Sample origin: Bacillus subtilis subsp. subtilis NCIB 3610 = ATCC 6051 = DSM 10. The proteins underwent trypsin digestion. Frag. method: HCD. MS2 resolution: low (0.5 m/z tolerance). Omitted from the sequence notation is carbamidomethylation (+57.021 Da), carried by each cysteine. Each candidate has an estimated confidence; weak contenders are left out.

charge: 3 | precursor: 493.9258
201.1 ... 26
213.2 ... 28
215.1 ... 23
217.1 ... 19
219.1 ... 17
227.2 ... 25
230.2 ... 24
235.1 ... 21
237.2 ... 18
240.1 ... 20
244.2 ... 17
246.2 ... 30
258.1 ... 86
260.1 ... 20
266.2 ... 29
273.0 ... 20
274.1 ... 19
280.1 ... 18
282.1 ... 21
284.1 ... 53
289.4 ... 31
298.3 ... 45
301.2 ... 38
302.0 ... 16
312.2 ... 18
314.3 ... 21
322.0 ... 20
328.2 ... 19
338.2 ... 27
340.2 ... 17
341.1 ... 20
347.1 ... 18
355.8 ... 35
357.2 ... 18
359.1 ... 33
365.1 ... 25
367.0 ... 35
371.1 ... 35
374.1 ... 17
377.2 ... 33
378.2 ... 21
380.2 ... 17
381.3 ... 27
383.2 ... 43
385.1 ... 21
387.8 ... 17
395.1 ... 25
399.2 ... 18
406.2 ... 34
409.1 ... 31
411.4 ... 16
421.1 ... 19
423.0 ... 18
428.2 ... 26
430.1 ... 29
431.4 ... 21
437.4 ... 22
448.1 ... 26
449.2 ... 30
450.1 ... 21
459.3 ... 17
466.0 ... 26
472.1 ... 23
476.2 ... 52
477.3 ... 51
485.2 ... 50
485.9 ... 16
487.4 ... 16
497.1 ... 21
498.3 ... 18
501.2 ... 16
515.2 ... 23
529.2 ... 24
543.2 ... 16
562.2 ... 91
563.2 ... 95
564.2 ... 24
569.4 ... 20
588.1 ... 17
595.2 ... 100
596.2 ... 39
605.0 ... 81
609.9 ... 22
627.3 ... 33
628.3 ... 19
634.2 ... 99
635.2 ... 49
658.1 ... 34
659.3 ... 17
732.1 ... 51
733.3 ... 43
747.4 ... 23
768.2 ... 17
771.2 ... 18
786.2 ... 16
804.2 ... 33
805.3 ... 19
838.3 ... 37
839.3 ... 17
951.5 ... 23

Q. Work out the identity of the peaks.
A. 284.1 is y(2) | 383.2 is y(3) | 595.2 is y(5) | 298.3 is y(5)++ | 838.3 is y(8) | 951.5 is y(9) | 476.2 is y(9)++ | 605.0 is y(11)++ | 529.2 is b(5) | 786.2 is b(8) | 244.2 is a(3) | 596.2 is y(5) M+1 | 839.3 is y(8) M+1

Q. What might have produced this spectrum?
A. TGLPCLGSVPDVHK
Match confidence: very high, 99%

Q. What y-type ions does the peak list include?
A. y2, y3, y5, y8, y9 and y11.

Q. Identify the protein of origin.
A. Uncharacterized protein YveK (yveK, P71050), residues 210 to 223.